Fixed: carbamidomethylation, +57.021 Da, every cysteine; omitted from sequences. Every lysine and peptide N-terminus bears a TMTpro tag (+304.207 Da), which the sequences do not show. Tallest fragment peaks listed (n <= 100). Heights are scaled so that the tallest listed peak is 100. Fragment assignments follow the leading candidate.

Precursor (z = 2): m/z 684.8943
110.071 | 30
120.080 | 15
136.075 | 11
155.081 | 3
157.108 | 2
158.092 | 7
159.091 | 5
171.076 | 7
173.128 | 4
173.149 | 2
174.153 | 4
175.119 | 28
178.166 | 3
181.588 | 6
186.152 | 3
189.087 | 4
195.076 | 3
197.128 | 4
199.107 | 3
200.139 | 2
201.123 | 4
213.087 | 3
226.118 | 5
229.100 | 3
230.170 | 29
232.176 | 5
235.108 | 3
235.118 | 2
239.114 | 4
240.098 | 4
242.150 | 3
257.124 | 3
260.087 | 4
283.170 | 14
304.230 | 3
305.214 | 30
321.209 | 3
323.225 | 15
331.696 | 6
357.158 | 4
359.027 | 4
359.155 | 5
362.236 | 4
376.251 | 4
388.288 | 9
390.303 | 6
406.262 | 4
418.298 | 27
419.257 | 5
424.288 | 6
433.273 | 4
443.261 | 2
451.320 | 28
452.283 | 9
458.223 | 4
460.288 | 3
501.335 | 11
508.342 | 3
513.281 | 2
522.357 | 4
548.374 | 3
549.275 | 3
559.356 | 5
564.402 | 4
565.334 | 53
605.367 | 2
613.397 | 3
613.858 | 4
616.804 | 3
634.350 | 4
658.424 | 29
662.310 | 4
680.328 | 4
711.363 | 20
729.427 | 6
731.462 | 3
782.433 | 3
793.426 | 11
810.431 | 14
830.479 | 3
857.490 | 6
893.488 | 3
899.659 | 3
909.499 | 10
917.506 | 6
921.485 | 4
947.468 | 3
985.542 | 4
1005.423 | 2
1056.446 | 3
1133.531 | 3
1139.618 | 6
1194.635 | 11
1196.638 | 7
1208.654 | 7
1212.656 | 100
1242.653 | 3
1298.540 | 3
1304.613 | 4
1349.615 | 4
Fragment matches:
* 175.119 = y1 +R
* 460.288 = y4 +LTA
* 559.356 = y5 +V
* 658.424 = y6 +V
* 830.479 = y8 +GD
* 917.506 = y9 +S
* 452.283 = b1 +F
* 711.363 = b4 +SGD
* 810.431 = b5 +V
* 909.499 = b6 +V
* 157.108 = y1-H2O
* 158.092 = y1-NH3
* 443.261 = y4-NH3
* 424.288 = a1
* 782.433 = a5
* 120.080 = imm F
* 305.214 = cleaved tag
Best hit: FSGDVVLTAR - high
Mods: only the fixed ones
Elemental formula: C55[13C]7H102N14[15N]2O18
Error: +0.5 ppm
Backbone bonds with an ion: 6 of 9
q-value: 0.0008
Measured neutral mass: 1367.774 Da

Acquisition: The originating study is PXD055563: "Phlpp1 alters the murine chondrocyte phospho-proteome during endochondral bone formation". The specimen is from Mus musculus. Sample conditions: material: chondrocytes; extract: total protein (unenriched); fraction: 07. Enzymatic digestion was performed using trypsin. Run on Orbitrap Fusion Lumos.